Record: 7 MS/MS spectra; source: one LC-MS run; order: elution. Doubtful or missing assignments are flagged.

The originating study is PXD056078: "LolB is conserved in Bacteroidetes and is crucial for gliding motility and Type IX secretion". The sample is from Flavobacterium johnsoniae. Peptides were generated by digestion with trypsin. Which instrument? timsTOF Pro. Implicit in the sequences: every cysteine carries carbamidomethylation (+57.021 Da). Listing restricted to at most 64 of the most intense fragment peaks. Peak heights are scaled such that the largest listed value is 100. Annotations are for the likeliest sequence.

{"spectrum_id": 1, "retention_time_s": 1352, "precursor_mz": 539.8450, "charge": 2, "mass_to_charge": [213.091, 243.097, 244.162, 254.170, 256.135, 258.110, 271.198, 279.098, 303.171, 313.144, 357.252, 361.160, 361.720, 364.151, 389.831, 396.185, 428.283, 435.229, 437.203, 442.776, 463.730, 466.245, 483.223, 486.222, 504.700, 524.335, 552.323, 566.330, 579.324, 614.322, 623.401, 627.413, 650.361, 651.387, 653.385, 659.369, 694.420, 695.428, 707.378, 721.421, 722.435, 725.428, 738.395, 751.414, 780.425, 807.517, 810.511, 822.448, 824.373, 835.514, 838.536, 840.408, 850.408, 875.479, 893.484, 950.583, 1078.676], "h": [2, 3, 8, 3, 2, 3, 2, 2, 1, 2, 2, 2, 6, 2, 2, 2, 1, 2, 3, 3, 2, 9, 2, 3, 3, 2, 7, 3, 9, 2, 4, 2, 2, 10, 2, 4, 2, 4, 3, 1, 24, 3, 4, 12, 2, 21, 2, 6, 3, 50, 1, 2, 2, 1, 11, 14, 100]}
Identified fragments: y2 +PK 244.162, y3 +L 357.252, y4 +A 428.283, b5 552.323, b6 +V 651.387, b7 +A 722.435, b7^2+ 361.720, b8 +L 835.514, a6 623.401, a8 807.517, precursor 1078.676, internal PNAVAL 566.330
What it could be:
1. IRPNAVALPK (45%)
2. IRPNAVAIPK (45%)
Leucine and isoleucine cannot be told apart here.
Probably mixed in: DAAATAIYGAR, charge 2, m/z 540.28; its peaks: b3 258.110, y5 579.324, y6 650.361, y8 822.448, y9 893.484

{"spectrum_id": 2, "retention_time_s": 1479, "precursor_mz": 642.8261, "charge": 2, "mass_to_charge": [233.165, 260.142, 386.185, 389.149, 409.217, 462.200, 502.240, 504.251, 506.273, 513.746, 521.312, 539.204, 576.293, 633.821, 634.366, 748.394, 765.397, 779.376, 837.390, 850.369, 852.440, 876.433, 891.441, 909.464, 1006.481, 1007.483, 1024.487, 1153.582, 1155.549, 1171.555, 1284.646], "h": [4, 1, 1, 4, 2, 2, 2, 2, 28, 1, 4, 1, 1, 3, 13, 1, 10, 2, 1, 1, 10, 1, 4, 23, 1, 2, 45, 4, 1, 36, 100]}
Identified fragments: y3 +YAR 409.217, y4 +P 506.273, y5 +K 634.366, y7 +SM 852.440, y8 +G 909.464, y9 +D 1024.487, y10 +F 1171.555, b7 779.376, b8 +P 876.433, y8-H2O 891.441, y9-H2O 1006.481, a2 233.165, precursor-H2O^2+ 633.821, precursor 1284.646, internal MK 260.142
What it could be:
1. IFDGSMKPYAR (99%)
Monoisotopic mass: 1283.6332 Da | Bonds covered: 7 of 10 | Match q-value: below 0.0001 | Protein's organism: Flavobacterium johnsoniae

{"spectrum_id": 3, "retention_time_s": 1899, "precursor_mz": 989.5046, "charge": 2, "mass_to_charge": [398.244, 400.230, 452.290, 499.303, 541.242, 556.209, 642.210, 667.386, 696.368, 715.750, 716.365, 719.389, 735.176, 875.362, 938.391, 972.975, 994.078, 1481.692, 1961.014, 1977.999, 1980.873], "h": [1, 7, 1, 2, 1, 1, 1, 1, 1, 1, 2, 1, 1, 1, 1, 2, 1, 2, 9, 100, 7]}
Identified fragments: y3 +PQR 400.230, y4 +V 499.303, y13 1481.692, b4 398.244, y6-H2O 696.368, precursor 1977.999
What it could be:
1. IGLNVTNSTSNYTNVPQR (60%)

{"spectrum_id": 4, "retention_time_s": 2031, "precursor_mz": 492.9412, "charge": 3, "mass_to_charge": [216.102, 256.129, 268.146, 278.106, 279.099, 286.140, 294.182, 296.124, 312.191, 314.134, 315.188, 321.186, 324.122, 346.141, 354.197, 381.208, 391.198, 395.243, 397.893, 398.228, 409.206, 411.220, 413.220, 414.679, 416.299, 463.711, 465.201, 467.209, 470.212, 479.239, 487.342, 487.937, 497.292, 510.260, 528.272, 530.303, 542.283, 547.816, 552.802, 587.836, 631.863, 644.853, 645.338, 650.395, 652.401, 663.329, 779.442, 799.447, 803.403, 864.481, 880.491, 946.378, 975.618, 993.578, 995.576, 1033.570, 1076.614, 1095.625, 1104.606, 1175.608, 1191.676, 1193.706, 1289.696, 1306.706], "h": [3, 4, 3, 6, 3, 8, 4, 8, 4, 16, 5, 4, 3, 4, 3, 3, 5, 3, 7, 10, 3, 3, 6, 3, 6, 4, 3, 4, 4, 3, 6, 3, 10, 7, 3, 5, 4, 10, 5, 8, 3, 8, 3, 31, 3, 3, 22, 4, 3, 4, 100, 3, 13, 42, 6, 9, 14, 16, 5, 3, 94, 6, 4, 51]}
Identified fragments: y3 +LKR 416.299, y5 +YA 650.395, y6 +E 779.442, y7 +T 880.491, y8 +I 993.578, y8^2+ 497.292, y9^2+ +T 547.816, y10 +P 1191.676, y11 +D 1306.706, b3 +GID 286.140, y9-H2O 1076.614, y11-H2O^2+ 644.853, y11-NH3^2+ 645.338, internal PTI-H2O 294.182, internal DPT-H2O 296.124, internal PTI 312.191, internal DPT 314.134, internal TEYA 465.201, internal PTITE 542.283
What it could be:
1. GIDPTITEYALKR (99%)
Monoisotopic mass: 1475.7984 Da | Bonds covered: 8 of 12 | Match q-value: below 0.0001 | Protein's organism: Flavobacterium johnsoniae

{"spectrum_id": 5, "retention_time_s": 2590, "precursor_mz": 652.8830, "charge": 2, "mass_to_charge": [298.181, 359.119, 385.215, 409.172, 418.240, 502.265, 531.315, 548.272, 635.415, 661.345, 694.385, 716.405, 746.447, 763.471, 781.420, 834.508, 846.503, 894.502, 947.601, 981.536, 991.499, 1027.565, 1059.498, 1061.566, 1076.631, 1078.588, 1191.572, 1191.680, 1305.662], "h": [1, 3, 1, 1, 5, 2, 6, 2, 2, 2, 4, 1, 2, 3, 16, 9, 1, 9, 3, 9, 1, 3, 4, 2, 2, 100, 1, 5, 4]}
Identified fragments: y10 1078.588, y11 +L 1191.680, y3-H2O 385.215, y10-NH3 1061.566
What it could be:
1. ILAYVGAITVER (60%)

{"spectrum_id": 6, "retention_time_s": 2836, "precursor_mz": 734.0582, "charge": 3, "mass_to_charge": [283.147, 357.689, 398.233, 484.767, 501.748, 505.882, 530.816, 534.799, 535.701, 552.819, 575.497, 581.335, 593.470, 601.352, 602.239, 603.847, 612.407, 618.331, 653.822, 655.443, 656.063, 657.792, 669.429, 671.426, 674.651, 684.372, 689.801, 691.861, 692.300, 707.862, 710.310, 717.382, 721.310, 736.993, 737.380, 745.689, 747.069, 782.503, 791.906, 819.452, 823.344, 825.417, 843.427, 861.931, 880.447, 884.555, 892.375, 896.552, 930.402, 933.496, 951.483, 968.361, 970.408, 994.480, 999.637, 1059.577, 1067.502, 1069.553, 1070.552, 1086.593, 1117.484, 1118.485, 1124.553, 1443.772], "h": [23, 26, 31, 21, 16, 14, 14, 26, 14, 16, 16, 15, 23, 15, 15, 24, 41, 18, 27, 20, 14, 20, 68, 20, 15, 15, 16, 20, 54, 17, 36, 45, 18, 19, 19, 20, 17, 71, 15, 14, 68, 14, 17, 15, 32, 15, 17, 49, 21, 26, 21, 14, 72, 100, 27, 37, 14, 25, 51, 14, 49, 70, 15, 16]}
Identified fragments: y6 717.382, y7 +Y 880.447, y8 +N 994.480, y16^2+ 951.483, b6 612.407, b7 +G 669.429, b8 +I 782.503, b9 +N 896.552, b11^2+ +YF 603.847
What it could be:
1. KAVSLIGINYFNYDQVIDK (90%)
Monoisotopic mass: 2199.1576 Da | Bonds covered: 8 of 18 | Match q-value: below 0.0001 | Protein's organism: Flavobacterium johnsoniae
Probably mixed in: TKPNSSVVSSVFFMCLEDR, charge 3, m/z 735.03; its peaks: y5 692.300, y6 823.344, y7 970.408, y8 1117.484

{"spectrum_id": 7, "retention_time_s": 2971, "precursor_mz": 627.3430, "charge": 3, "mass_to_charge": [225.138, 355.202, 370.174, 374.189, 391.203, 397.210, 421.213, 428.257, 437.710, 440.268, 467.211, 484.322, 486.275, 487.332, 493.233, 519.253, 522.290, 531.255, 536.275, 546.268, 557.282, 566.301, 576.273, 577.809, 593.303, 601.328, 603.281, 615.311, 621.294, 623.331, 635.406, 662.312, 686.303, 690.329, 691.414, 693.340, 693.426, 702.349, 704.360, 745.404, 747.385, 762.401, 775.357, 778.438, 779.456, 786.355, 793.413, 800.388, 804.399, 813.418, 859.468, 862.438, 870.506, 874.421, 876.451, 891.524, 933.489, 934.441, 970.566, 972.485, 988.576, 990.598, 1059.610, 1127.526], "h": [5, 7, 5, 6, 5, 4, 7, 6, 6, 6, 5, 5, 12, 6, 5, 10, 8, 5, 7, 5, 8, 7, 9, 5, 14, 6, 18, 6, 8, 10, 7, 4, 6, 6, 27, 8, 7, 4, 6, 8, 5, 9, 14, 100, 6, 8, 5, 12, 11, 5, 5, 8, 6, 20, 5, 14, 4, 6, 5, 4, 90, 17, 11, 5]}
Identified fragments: y4 487.332, y6 +GF 691.414, y7 +S 778.438, y8 +I 891.524, y9 +P 988.576, y10 +A 1059.610, b6 621.294, y9-H2O 970.566, y9-NH3^2+ 486.275, b6-H2O 603.281, b7-H2O 702.349, b9-H2O 874.421, internal PISGFV 601.328
What it could be:
1. AGSIYEVTAPISGFVIQK (90%)
Monoisotopic mass: 1879.0091 Da | Bonds covered: 7 of 17 | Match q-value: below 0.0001